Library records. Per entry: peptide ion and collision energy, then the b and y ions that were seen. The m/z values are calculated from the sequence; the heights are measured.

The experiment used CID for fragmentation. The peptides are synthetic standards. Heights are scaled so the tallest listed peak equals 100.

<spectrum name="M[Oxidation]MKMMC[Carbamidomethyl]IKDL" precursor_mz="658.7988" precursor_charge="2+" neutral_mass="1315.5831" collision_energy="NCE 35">
<peakList>
  <peak MZ="247.129" h="4" ann="y2"/>
  <peak MZ="279.083" h="4" ann="b2"/>
  <peak MZ="335.133" h="1" ann="b5^2+"/>
  <peak MZ="375.224" h="17" ann="y3"/>
  <peak MZ="390.193" h="3" ann="y6^2+"/>
  <peak MZ="407.178" h="2" ann="b3"/>
  <peak MZ="415.148" h="7" ann="b6^2+"/>
  <peak MZ="471.691" h="8" ann="b7^2+"/>
  <peak MZ="488.308" h="13" ann="y4"/>
  <peak MZ="519.761" h="9" ann="y8^2+"/>
  <peak MZ="535.738" h="16" ann="b8^2+"/>
  <peak MZ="538.219" h="5" ann="b4"/>
  <peak MZ="593.251" h="100" ann="b9^2+"/>
  <peak MZ="648.339" h="10" ann="y5"/>
  <peak MZ="669.259" h="5" ann="b5"/>
  <peak MZ="779.379" h="11" ann="y6"/>
  <peak MZ="829.290" h="9" ann="b6"/>
  <peak MZ="910.419" h="7" ann="y7"/>
  <peak MZ="942.374" h="39" ann="b7"/>
  <peak MZ="1038.514" h="8" ann="y8"/>
  <peak MZ="1070.469" h="5" ann="b8"/>
  <peak MZ="1169.555" h="1" ann="y9"/>
  <peak MZ="1185.496" h="1" ann="b9"/>
</peakList>
</spectrum>

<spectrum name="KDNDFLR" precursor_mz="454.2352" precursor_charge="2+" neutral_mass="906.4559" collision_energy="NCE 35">
<peakList>
  <peak MZ="175.119" h="32" ann="y1"/>
  <peak MZ="237.103" h="1" ann="b4^2+"/>
  <peak MZ="244.129" h="15" ann="b2"/>
  <peak MZ="288.203" h="8" ann="y2"/>
  <peak MZ="310.637" h="11" ann="b5^2+"/>
  <peak MZ="358.172" h="9" ann="b3"/>
  <peak MZ="367.179" h="16" ann="b6^2+"/>
  <peak MZ="390.188" h="6" ann="y6^2+"/>
  <peak MZ="435.271" h="100" ann="y3"/>
  <peak MZ="473.199" h="19" ann="b4"/>
  <peak MZ="550.298" h="21" ann="y4"/>
  <peak MZ="620.267" h="9" ann="b5"/>
  <peak MZ="664.341" h="60" ann="y5"/>
  <peak MZ="733.352" h="27" ann="b6"/>
  <peak MZ="779.368" h="89" ann="y6"/>
</peakList>
</spectrum>

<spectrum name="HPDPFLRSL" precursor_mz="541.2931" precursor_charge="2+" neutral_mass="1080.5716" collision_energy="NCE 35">
<peakList>
  <peak MZ="219.134" h="1" ann="y2"/>
  <peak MZ="235.119" h="45" ann="b2"/>
  <peak MZ="318.197" h="1" ann="y5^2+"/>
  <peak MZ="350.146" h="21" ann="b3"/>
  <peak MZ="354.179" h="1" ann="b6^2+"/>
  <peak MZ="366.724" h="12" ann="y6^2+"/>
  <peak MZ="375.235" h="1" ann="y3"/>
  <peak MZ="424.237" h="2" ann="y7^2+"/>
  <peak MZ="432.230" h="3" ann="b7^2+"/>
  <peak MZ="447.199" h="1" ann="b4"/>
  <peak MZ="472.764" h="69" ann="y8^2+"/>
  <peak MZ="475.746" h="6" ann="b8^2+"/>
  <peak MZ="488.319" h="2" ann="y4"/>
  <peak MZ="594.267" h="1" ann="b5"/>
  <peak MZ="635.388" h="1" ann="y5"/>
  <peak MZ="707.351" h="1" ann="b6"/>
  <peak MZ="732.440" h="100" ann="y6"/>
  <peak MZ="847.467" h="41" ann="y7"/>
  <peak MZ="863.452" h="1" ann="b7"/>
  <peak MZ="944.520" h="21" ann="y8"/>
  <peak MZ="950.484" h="1" ann="b8"/>
</peakList>
</spectrum>

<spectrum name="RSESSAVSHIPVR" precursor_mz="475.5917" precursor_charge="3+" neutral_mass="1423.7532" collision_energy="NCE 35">
<peakList>
  <peak MZ="175.119" h="17" ann="y1"/>
  <peak MZ="186.124" h="2" ann="y3^2+"/>
  <peak MZ="187.095" h="5" ann="b3^2+"/>
  <peak MZ="242.666" h="3" ann="y4^2+"/>
  <peak MZ="244.140" h="3" ann="b2"/>
  <peak MZ="274.127" h="2" ann="b5^2+"/>
  <peak MZ="274.187" h="2" ann="y2"/>
  <peak MZ="309.646" h="1" ann="b6^2+"/>
  <peak MZ="311.195" h="20" ann="y5^2+"/>
  <peak MZ="354.711" h="45" ann="y6^2+"/>
  <peak MZ="359.180" h="8" ann="b7^2+"/>
  <peak MZ="371.240" h="100" ann="y3"/>
  <peak MZ="373.183" h="13" ann="b3"/>
  <peak MZ="402.696" h="11" ann="b8^2+"/>
  <peak MZ="404.245" h="11" ann="y7^2+"/>
  <peak MZ="460.215" h="10" ann="b4"/>
  <peak MZ="484.324" h="46" ann="y4"/>
  <peak MZ="526.796" h="5" ann="y10^2+"/>
  <peak MZ="527.767" h="74" ann="b10^2+"/>
  <peak MZ="547.247" h="6" ann="b5"/>
  <peak MZ="576.294" h="10" ann="b11^2+"/>
  <peak MZ="591.317" h="4" ann="y11^2+"/>
  <peak MZ="618.284" h="32" ann="b6"/>
  <peak MZ="621.383" h="36" ann="y5"/>
  <peak MZ="625.828" h="23" ann="b12^2+"/>
  <peak MZ="708.415" h="29" ann="y6"/>
  <peak MZ="717.353" h="30" ann="b7"/>
  <peak MZ="804.385" h="33" ann="b8"/>
  <peak MZ="807.484" h="5" ann="y7"/>
  <peak MZ="878.521" h="1" ann="y8"/>
  <peak MZ="941.444" h="3" ann="b9"/>
  <peak MZ="1054.528" h="1" ann="b10"/>
</peakList>
</spectrum>

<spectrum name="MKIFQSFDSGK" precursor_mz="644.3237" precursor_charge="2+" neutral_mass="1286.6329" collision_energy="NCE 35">
<peakList>
  <peak MZ="204.134" h="2" ann="y2"/>
  <peak MZ="260.143" h="20" ann="b2"/>
  <peak MZ="277.134" h="1" ann="y5^2+"/>
  <peak MZ="291.166" h="24" ann="y3"/>
  <peak MZ="320.650" h="1" ann="y6^2+"/>
  <peak MZ="368.197" h="1" ann="b6^2+"/>
  <peak MZ="373.227" h="25" ann="b3"/>
  <peak MZ="384.680" h="1" ann="y7^2+"/>
  <peak MZ="406.193" h="6" ann="y4"/>
  <peak MZ="458.214" h="1" ann="y8^2+"/>
  <peak MZ="499.244" h="1" ann="b8^2+"/>
  <peak MZ="520.295" h="11" ann="b4"/>
  <peak MZ="542.760" h="1" ann="b9^2+"/>
  <peak MZ="553.262" h="6" ann="y5"/>
  <peak MZ="578.803" h="17" ann="y10^2+"/>
  <peak MZ="640.294" h="2" ann="y6"/>
  <peak MZ="648.354" h="1" ann="b5"/>
  <peak MZ="735.386" h="2" ann="b6"/>
  <peak MZ="768.352" h="19" ann="y7"/>
  <peak MZ="882.454" h="6" ann="b7"/>
  <peak MZ="915.421" h="85" ann="y8"/>
  <peak MZ="997.481" h="38" ann="b8"/>
  <peak MZ="1028.505" h="100" ann="y9"/>
  <peak MZ="1084.513" h="3" ann="b9"/>
  <peak MZ="1141.535" h="4" ann="b10"/>
  <peak MZ="1156.600" h="3" ann="y10"/>
</peakList>
</spectrum>

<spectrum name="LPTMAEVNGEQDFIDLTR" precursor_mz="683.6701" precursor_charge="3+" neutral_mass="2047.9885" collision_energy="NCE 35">
<peakList>
  <peak MZ="195.129" h="1" ann="y3^2+"/>
  <peak MZ="211.144" h="1" ann="b2"/>
  <peak MZ="276.167" h="2" ann="y2"/>
  <peak MZ="309.184" h="1" ann="y5^2+"/>
  <peak MZ="312.192" h="7" ann="b3"/>
  <peak MZ="382.719" h="12" ann="y6^2+"/>
  <peak MZ="389.251" h="15" ann="y3"/>
  <peak MZ="440.232" h="3" ann="y7^2+"/>
  <peak MZ="443.232" h="9" ann="b4"/>
  <peak MZ="504.261" h="99" ann="y8^2+"/>
  <peak MZ="504.278" h="99" ann="y4"/>
  <peak MZ="514.269" h="18" ann="b5"/>
  <peak MZ="597.293" h="12" ann="y10^2+"/>
  <peak MZ="617.362" h="74" ann="y5"/>
  <peak MZ="643.312" h="100" ann="b6"/>
  <peak MZ="654.315" h="33" ann="y11^2+"/>
  <peak MZ="742.380" h="54" ann="b7"/>
  <peak MZ="764.430" h="37" ann="y6"/>
  <peak MZ="768.370" h="15" ann="y13^2+"/>
  <peak MZ="803.889" h="6" ann="y14^2+"/>
  <peak MZ="856.423" h="34" ann="b8"/>
  <peak MZ="869.409" h="3" ann="y15^2+"/>
  <peak MZ="879.457" h="46" ann="y7"/>
  <peak MZ="913.445" h="16" ann="b9"/>
  <peak MZ="919.933" h="15" ann="y16^2+"/>
  <peak MZ="968.459" h="9" ann="y17^2+"/>
  <peak MZ="1007.516" h="27" ann="y8"/>
  <peak MZ="1042.487" h="31" ann="b10"/>
  <peak MZ="1136.558" h="1" ann="y9"/>
  <peak MZ="1170.546" h="8" ann="b11"/>
  <peak MZ="1193.580" h="2" ann="y10"/>
  <peak MZ="1285.573" h="36" ann="b12"/>
  <peak MZ="1432.641" h="7" ann="b13"/>
  <peak MZ="1545.725" h="1" ann="b14"/>
  <peak MZ="1660.752" h="1" ann="b15"/>
</peakList>
</spectrum>

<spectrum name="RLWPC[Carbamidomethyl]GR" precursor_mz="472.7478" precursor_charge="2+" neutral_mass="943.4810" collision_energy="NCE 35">
<peakList>
  <peak MZ="175.119" h="25" ann="y1"/>
  <peak MZ="232.140" h="7" ann="y2"/>
  <peak MZ="245.116" h="1" ann="y4^2+"/>
  <peak MZ="270.192" h="11" ann="b2"/>
  <peak MZ="277.166" h="1" ann="b4^2+"/>
  <peak MZ="338.155" h="4" ann="y5^2+"/>
  <peak MZ="357.181" h="4" ann="b5^2+"/>
  <peak MZ="392.171" h="6" ann="y3"/>
  <peak MZ="394.697" h="6" ann="y6^2+"/>
  <peak MZ="456.272" h="100" ann="b3"/>
  <peak MZ="489.224" h="61" ann="y4"/>
  <peak MZ="553.325" h="9" ann="b4"/>
  <peak MZ="675.303" h="64" ann="y5"/>
  <peak MZ="713.355" h="26" ann="b5"/>
  <peak MZ="770.377" h="30" ann="b6"/>
  <peak MZ="788.387" h="80" ann="y6"/>
</peakList>
</spectrum>